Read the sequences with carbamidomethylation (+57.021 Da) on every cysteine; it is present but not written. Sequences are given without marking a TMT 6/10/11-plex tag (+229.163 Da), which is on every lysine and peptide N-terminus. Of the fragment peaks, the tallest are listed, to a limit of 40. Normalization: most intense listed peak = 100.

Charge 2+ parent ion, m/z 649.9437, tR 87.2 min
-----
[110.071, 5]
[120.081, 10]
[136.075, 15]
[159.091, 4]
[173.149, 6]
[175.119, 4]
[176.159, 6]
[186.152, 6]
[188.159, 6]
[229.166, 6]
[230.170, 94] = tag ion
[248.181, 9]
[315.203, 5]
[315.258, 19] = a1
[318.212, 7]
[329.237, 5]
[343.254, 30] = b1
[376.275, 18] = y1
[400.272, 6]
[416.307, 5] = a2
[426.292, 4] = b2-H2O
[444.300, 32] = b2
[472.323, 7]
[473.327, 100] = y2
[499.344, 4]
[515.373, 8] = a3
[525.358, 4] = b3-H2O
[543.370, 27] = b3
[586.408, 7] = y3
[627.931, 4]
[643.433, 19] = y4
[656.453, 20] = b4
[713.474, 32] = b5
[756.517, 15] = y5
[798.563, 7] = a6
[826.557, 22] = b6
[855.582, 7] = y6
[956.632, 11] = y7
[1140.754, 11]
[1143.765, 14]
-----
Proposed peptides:
1. LTVLGLPK [very high]
Mods: only the fixed ones
Molecular formula: C56[13C]8H113N11[15N]2O14
Precursor error: -0.8 ppm
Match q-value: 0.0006
Order not shown by the fragments: none

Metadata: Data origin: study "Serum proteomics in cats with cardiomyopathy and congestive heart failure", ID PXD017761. The sample was taken from Felis catus. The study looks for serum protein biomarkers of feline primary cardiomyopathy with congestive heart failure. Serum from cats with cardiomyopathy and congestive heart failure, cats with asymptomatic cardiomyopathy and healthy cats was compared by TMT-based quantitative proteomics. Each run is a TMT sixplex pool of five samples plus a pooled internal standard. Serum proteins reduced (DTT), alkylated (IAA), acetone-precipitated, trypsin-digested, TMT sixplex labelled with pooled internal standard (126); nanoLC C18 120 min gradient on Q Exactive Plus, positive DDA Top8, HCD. The sample: material: serum. The enzyme used for digestion was trypsin.